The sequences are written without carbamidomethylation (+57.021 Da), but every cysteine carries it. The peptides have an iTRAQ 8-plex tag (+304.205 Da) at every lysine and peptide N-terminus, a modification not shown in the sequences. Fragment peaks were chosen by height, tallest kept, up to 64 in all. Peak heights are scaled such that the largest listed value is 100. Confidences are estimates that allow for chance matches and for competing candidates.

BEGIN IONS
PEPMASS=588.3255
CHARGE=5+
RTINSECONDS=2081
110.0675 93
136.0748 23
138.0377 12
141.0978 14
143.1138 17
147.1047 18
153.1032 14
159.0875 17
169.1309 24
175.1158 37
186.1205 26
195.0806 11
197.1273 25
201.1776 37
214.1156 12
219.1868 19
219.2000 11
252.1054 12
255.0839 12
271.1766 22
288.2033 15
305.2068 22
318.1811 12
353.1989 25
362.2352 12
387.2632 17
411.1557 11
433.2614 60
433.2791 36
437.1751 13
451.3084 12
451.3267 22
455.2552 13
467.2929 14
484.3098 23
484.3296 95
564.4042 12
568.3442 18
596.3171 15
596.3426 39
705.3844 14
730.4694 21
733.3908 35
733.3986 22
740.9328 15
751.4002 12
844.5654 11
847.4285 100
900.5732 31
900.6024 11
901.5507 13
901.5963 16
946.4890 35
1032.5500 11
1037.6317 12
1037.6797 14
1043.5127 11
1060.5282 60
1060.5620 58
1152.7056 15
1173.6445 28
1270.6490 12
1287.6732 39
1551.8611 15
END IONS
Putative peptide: QYHNVNINVAVQTDHGLFVPVIR (confidence 99%)
Modified residues: only the fixed ones; Elemental formula: C126[13C]7H209N38[15N]O36; Share of listed intensity explained: 46%; Backbone bonds with an ion: 16 of 22
Peak assignments:
y1: 175.1158
y2: 288.2033
y4: 484.3296
y6: 730.4694
y8: 900.5732
y9: 1037.6317
y13++: 740.9328
y14: 1551.8611
b1: 433.2791
b2: 596.3426
b3: 733.3908
b4: 847.4285
b5: 946.4890
b6: 1060.5620
b7: 1173.6445
b8: 1287.6732
y2-NH3: 271.1766
y4-NH3: 467.2929
b6-NH3: 1043.5127
b8-NH3: 1270.6490
a2: 568.3442
internal-GLF: 318.1811
Imm-Y: 136.0748

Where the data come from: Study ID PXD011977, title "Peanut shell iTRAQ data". Sample from Arachis hypogaea. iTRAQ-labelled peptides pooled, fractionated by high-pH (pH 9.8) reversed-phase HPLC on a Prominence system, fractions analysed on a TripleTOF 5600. Recorded for this sample: run type: fraction series; material: shell; extract: high-pH reversed-phase peptide fraction; itraq channels: mixed treatment conditions. Protease used: trypsin. The instrument used was TripleTOF 5600.